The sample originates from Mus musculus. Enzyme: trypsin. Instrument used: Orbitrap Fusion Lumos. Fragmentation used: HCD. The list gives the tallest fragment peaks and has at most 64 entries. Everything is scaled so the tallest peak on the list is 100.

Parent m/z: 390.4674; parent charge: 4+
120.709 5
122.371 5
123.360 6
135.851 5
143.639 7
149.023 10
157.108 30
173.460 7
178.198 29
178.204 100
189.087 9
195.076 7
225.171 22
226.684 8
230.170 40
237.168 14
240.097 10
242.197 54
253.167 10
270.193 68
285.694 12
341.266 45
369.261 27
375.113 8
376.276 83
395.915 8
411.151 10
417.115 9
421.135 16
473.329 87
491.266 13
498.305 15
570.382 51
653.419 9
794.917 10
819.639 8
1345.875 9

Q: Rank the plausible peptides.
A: RIVEQDTM(+15.99)PPK(+229.16) (prob. 99%)

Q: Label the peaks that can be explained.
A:
tag ion 230.17
y2++ 237.17
a2 242.20
b2-NH3 253.17
b2 270.19
y3++ 285.69
a3 341.27
b3 369.26
y1 376.28
y2 473.33
b4 498.31
y3 570.38
y4-CH4SO 653.42

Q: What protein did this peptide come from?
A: Putative ATP-dependent RNA helicase Pl10 (D1Pas1, P16381), residues 362 to 372 (other genes whose proteins hold it: 2).

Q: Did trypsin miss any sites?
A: 1 found, after R1.

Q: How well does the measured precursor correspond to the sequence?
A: Using the theoretical m/z of 390.4670, one obtains an error of +1.1 ppm.